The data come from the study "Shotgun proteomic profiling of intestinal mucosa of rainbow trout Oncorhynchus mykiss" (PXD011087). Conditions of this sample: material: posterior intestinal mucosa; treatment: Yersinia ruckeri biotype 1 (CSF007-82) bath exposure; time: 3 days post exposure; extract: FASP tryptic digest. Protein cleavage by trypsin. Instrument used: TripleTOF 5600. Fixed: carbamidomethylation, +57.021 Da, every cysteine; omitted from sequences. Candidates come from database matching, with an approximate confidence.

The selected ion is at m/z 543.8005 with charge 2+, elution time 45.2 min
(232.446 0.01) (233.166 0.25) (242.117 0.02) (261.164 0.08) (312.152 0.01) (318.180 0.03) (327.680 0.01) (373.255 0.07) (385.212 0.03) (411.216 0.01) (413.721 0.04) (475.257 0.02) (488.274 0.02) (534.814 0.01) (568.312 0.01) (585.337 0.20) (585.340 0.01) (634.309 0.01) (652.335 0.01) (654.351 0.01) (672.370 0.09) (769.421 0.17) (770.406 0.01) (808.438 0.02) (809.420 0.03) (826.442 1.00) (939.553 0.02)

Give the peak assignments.
826.442 -> y8, 233.166 -> a2, 585.337 -> y5, 769.421 -> y7, 672.370 -> y6, 261.164 -> b2, 373.255 -> y3, 413.721 -> y8^2, 809.420 -> y8-NH3, 318.180 -> b3, 385.212 -> y7^2, 488.274 -> y4, 808.438 -> y8-H2O, 327.680 -> y6-H2O^2, 568.312 -> y5-NH3, 654.351 -> y6-H2O

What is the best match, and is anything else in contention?
FIGPSPDVVR (high)

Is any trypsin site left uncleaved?
There are none.

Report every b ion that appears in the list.
b2 and b3.

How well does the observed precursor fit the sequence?
Compared with the calculated m/z (543.8007), the error amounts to -0.5 ppm.